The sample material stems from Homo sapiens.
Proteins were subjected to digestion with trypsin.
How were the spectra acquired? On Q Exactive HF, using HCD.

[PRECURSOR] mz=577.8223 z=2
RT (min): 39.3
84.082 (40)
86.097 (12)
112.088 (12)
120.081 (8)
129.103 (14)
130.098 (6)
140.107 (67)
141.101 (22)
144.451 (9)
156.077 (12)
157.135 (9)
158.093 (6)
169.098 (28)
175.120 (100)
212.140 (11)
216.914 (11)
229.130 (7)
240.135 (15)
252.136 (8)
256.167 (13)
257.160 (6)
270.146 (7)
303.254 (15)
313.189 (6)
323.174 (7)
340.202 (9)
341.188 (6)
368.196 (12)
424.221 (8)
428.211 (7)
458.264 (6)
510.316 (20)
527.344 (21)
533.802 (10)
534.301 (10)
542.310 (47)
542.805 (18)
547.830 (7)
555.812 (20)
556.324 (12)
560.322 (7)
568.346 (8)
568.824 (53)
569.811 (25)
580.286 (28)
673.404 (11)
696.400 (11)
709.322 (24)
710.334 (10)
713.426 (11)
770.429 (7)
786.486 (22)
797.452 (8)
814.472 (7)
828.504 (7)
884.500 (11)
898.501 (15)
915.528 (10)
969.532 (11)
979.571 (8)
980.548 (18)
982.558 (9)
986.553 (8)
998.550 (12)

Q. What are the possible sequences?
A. APATTWPVRR, 90%

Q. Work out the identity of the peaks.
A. {"R-NH3 immonium": 112.088, "a2": 141.101, "y1-NH3": 158.093, "b2": 169.098, "y1": 175.120, "a3": 212.140, "b3": 240.135, "PAT-H2O internal": 252.136, "PAT internal": 270.146, "a4": 313.189, "b4-H2O": 323.174, "b4": 341.188, "b5-H2O": 424.221, "y7^2": 458.264, "y4-NH3": 510.316, "y4": 527.344, "y9-NH3^2": 533.802, "y9-NH3^2 M+1": 534.301, "y9^2": 542.310, "parent-H2O^2": 568.824, "y5-NH3": 696.400, "y5": 713.426, "y6-NH3": 797.452, "y6": 814.472, "y7-NH3": 898.501, "y7": 915.528, "y8-NH3": 969.532, "b9": 980.548, "y8": 986.553}

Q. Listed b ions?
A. b2, b3, b4 and b9.

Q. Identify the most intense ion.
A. Ion y1 is the peak at m/z 175.120: the last residue (R), charge 1+.

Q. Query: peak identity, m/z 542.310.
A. The peak at m/z 542.310 belongs to y9^2, i.e. the last 9 residues (PATTWPVRR), charge 2+.

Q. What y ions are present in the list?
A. y1, y4, y5, y6, y7, y8 and y9.